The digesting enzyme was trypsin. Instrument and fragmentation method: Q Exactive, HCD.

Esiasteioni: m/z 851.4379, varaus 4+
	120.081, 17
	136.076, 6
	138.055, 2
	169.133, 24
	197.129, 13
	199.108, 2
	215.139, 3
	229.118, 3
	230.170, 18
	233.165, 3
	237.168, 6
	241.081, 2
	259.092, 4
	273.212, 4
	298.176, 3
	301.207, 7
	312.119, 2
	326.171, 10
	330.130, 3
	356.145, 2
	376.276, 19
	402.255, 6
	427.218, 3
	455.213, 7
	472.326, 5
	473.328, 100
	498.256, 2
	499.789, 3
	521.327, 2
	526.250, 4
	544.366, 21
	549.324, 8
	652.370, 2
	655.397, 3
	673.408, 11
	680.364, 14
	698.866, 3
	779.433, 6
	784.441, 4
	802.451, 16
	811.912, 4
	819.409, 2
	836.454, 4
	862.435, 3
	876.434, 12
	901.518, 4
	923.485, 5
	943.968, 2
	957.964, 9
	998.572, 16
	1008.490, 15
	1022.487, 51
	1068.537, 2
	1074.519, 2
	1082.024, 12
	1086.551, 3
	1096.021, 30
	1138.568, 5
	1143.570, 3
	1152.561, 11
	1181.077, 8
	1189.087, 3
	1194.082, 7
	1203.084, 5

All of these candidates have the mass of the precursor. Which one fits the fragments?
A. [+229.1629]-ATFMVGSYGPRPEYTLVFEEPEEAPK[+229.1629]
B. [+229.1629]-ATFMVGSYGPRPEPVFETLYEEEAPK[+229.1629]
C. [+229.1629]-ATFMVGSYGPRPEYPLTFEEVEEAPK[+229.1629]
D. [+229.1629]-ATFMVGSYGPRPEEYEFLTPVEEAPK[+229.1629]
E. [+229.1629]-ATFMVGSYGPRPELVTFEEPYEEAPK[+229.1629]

D - [+229.1629]-ATFMVGSYGPRPEEYEFLTPVEEAPK[+229.1629]. Looking at matched b and y ions, we get 18 for A, 17 for B, 18 for C, 26 for D and 17 for E.

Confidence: confident, 99%
What each peak is:
F immonium: 120.081
Y immonium: 136.076
internal-PV-CO: 169.133
internal-PV: 197.129
internal-TP: 199.108
internal-LT: 215.139
internal-VE: 229.118
cleaved tag: 230.170
y(2)++: 237.168
internal-EE-H2O: 241.081
internal-EE: 259.092
a(1): 273.212
internal-TPV: 298.176
b(1): 301.207
internal-EEA-H2O: 312.119
internal-PVE: 326.171
internal-EEA: 330.130
internal-PEE: 356.145
y(1): 376.276
b(2): 402.255
internal-TPVE: 427.218
internal-PVEE: 455.213
y(2): 473.328
y(7)++: 499.789
a(3): 521.327
internal-PVEEA: 526.250
y(3): 544.366
b(3): 549.324
a(4): 652.370
y(4)-H2O: 655.397
y(4): 673.408
b(4): 680.364
b(11)++: 698.866
b(5): 779.433
y(5)-H2O: 784.441
y(5): 802.451
b(13)++: 811.912
b(6): 836.454
b(14)++: 876.434
y(6): 901.518
b(7): 923.485
b(15)++: 957.964
y(7): 998.572
b(16)++: 1022.487
b(8)-H2O: 1068.537
b(8): 1086.551
b(17)++: 1096.021
b(9): 1143.570
b(18)++: 1152.561
b(19)-H2O++: 1194.082
b(19)++: 1203.084